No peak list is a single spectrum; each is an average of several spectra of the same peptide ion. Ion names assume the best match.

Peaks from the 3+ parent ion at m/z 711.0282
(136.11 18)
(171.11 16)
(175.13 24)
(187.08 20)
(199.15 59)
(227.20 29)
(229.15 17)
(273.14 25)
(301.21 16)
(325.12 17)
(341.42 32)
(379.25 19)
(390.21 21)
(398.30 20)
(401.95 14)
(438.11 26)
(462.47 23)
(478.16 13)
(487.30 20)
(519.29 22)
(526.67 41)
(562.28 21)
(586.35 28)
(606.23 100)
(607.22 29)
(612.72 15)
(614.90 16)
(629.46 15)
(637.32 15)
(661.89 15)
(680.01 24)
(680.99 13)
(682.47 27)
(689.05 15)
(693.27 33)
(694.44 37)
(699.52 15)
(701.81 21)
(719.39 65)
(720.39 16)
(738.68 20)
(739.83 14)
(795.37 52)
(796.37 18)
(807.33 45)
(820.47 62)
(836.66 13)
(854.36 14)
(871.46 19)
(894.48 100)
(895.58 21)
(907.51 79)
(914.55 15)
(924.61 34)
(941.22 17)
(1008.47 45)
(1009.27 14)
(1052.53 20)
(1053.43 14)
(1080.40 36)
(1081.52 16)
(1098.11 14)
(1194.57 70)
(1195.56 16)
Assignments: 175.13 (y1 +R) | 390.21 (y3 +SQ) | 519.29 (y4 +E) | 606.23 (y5 +S) | 719.39 (y6 +L) | 820.47 (y7 +T) | 907.51 (y8 +S) | 1008.47 (y9 +T) | 438.11 (b4) | 682.47 (b6 +PM[+15.9949]) | 795.37 (b7 +I) | 924.61 (b8 +E) | 1052.53 (b9 +Q) | 526.67 (b9++) | 562.28 (b10++ +A) | 612.72 (b11++ +T) | 807.33 (b15++) | 871.46 (b16++ +E) | 607.22 (y5 M+1) | 720.39 (y6 M+1) | 796.37 (b7 M+1) | 1053.43 (b9 M+1)
Best match: LPLNPM[+15.9949]IEQATSTLSESQR [98%]
Chemical formula: C89H151N25O33S
Theoretical neutral mass: 2130.0627 Da
Bonds covered: 13 of 18

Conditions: Sample species: Escherichia coli. The data were collected using HCD fragmentation. MS2 resolution: low (0.5 m/z tolerance).